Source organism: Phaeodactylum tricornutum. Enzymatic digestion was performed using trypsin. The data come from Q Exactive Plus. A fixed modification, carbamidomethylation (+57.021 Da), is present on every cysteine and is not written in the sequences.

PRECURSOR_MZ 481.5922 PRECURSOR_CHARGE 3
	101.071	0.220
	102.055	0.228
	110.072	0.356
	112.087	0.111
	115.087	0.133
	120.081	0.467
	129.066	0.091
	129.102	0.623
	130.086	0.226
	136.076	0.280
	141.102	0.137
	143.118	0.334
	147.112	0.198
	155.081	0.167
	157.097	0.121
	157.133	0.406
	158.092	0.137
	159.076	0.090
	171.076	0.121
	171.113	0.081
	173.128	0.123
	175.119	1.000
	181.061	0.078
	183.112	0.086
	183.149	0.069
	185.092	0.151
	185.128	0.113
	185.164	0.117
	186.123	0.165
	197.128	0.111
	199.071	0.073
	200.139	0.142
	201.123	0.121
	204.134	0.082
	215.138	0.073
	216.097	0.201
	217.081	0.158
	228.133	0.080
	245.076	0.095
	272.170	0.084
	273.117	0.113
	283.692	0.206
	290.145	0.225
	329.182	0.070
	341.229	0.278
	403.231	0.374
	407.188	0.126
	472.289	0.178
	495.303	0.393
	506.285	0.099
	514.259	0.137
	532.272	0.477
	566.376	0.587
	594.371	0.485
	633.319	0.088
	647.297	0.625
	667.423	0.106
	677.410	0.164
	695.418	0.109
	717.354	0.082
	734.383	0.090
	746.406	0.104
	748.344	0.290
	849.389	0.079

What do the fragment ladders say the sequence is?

For precursor m/z 481.5922 and charge 3+: neutral mass 1441.755 Da.

The y ladder begins at 19.018 (water plus a proton) and is read from the C-terminus:
y1 175.119: +156.101 = R
y2 290.145: +115.026 = D
y3 403.231: +113.086 = L/I
y4 532.272: +129.041 = E
y5 647.297: +115.025 = D
y6 748.344: +101.047 = T
y7 849.389: +101.045 = T
Taking the last y ion from MH+ leaves 593.37 = a stretch of undetermined residues

The b series goes from the N-terminus, and its starting value is a proton (1.007):
b2 185.128: +184.121 = a gap (could be A + L/I, in either order)
b3 341.229: +156.101 = R
b5 495.303: +154.074 = a gap (could be G + P, in either order)
b6 594.371: +99.068 = V
b7 695.418: +101.047 = T

These singly charged ions give only part of the sequence: [184.121 Da]R[154.074 Da]VTTDELDR. Each L may be isoleucine.

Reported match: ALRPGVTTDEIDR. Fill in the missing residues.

The gap of 184.121 is AL, calculated 184.121.
The gap of 154.074 is PG, calculated 154.074.
The whole peptide comes to 1441.753 Da, against 1441.755 measured.

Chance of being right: 99%
What each peak is: {"102.055": "E immonium", "112.087": "R-NH3 immonium", "129.102": "int GV-CO", "155.081": "int PG", "157.097": "int GV", "157.133": "a2+", "158.092": "y1-NH3+", "173.128": "int VT-CO", "175.119": "y1+", "183.112": "int VT-H2O", "185.128": "b2+", "199.071": "int TD-H2O", "201.123": "int VT", "217.081": "int TD", "245.076": "int DE", "273.117": "y2-NH3+", "290.145": "y2+", "341.229": "b3+", "403.231": "y3+", "495.303": "b5+", "514.259": "y4-H2O+", "532.272": "y4+", "566.376": "a6+", "594.371": "b6+", "647.297": "y5+", "667.423": "a7+", "677.410": "b7-H2O+", "695.418": "b7+", "748.344": "y6+", "849.389": "y7+"}